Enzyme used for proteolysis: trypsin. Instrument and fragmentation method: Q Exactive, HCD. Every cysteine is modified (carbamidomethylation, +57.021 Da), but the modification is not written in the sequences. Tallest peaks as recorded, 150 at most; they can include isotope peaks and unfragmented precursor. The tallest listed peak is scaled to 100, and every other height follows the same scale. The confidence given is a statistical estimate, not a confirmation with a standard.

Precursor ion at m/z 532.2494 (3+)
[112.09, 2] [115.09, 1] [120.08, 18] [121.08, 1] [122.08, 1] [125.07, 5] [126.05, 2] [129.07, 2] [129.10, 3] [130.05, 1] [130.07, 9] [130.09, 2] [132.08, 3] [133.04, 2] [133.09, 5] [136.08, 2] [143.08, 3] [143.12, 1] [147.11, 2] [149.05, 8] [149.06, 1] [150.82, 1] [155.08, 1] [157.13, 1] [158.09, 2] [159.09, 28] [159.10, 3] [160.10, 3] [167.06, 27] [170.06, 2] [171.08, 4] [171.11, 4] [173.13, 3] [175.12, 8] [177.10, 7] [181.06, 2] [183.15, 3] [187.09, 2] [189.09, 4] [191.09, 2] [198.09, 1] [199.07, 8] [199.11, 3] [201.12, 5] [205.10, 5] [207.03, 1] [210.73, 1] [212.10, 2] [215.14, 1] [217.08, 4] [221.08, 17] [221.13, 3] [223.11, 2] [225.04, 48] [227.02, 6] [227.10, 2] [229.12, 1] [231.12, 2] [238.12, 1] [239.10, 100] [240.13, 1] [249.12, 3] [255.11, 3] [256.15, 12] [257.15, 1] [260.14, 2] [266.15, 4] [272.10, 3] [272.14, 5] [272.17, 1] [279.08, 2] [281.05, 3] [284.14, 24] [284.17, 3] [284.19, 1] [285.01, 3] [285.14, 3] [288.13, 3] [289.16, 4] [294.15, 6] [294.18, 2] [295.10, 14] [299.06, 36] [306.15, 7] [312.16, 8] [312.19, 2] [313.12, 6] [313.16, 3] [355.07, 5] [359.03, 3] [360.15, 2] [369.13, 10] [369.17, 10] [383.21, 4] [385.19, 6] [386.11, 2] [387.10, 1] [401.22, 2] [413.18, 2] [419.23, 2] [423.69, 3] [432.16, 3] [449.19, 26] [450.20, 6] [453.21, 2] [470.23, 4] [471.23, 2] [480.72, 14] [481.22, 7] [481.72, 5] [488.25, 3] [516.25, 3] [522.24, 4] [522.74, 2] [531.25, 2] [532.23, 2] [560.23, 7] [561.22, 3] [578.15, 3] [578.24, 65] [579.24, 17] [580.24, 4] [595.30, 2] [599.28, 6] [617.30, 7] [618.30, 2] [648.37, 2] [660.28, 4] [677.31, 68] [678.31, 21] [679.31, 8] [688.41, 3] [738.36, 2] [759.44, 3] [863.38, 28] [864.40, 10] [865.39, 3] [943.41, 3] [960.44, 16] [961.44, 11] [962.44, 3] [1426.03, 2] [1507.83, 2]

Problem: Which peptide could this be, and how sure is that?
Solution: ESIGFTPWVECNR 0.99

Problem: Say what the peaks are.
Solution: 175.12 y1 | 289.16 y2 | 449.19 y3 | 578.24 y4 | 677.31 y5 | 863.38 y6 | 960.44 y7 | 480.72 y7++ | 217.08 b2 | 158.09 y1-NH3 | 272.14 y2-NH3 | 432.16 y3-NH3 | 560.23 y4-H2O | 561.22 y4-NH3 | 660.28 y5-NH3 | 423.69 y6-NH3++ | 943.41 y7-NH3 | 522.24 y8-H2O++ | 199.07 b2-H2O | 312.16 b3-H2O | 516.25 b5-H2O | 617.30 b6-H2O | 189.09 a2 | 143.12 internal IG-CO | 171.11 internal IG | 173.13 internal SI-CO | 177.10 internal GF-CO | 199.11 internal TP | 201.12 internal SI | 205.10 internal GF | 221.13 internal FT-CO | 229.12 internal VE | 249.12 internal FT | 256.15 internal PW-CO | 284.14 internal PW | 288.13 internal GFT-H2O | 306.15 internal GFT | 383.21 internal PWV | 385.19 internal TPW | 419.23 internal IGFT | 112.09 immonium R-NH3 | 120.08 immonium F | 133.04 immonium C(cam) | 159.09 immonium W | 121.08 immonium F M+1 | 160.10 immonium W M+1 | 257.15 internal PW-CO M+1 | 313.16 b3-H2O M+1 | 450.20 y3 M+1 | 481.22 y7++ M+1 | 481.72 y7++ M+2 | 522.74 y8-H2O++ M+1 | 579.24 y4 M+1 | 618.30 b6-H2O M+1 | 678.31 y5 M+1 | 679.31 y5 M+2 | 961.44 y7 M+1 | 962.44 y7 M+2

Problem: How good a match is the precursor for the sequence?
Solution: The m/z should be 532.2488 in theory, so the error is +1.1 ppm.

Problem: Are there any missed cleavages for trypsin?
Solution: None present.

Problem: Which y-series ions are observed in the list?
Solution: y1, y2, y3, y4, y5, y6 and y7.